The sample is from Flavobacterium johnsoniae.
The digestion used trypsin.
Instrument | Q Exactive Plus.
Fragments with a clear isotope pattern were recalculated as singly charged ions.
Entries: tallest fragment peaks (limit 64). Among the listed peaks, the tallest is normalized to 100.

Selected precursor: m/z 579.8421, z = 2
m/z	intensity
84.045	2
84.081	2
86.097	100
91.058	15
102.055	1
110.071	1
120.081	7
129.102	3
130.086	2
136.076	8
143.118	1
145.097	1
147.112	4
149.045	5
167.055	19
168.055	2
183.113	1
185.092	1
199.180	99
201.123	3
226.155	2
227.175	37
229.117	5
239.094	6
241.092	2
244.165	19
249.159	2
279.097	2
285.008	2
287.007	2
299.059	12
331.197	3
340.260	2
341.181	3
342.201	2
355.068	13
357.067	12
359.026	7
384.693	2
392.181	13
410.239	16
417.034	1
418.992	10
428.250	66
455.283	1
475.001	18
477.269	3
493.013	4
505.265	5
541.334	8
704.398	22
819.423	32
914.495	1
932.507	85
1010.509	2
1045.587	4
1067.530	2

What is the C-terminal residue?
Residue: lysine (K).

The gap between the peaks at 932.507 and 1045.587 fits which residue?
The residue mass of leucine or isoleucine (L/I) is 113.084, which matches the gap of 113.080.

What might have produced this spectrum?
LILDYIPSPK [near certain, 99%]

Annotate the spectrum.
- immonium K-NH3, 84.081
- immonium L/I, 86.097
- y1-H2O, 129.102
- y1-NH3, 130.086
- immonium Y, 136.076
- y1, 147.112
- int PS, 185.092
- a2, 199.180
- int LD-CO, 201.123
- y2-H2O, 226.155
- b2, 227.175
- int LD, 229.117
- y2, 244.165
- int DY, 279.097
- y3, 331.197
- b3, 340.260
- int ILD, 342.201
- int LDY, 392.181
- y4-H2O, 410.239
- y4, 428.250
- b4, 455.283
- int ILDY, 505.265
- y5, 541.334
- y6, 704.398
- y7, 819.423
- y8-H2O, 914.495
- y8, 932.507
- y9, 1045.587

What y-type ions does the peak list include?
y1, y2, y3, y4, y5, y6, y7, y8 and y9.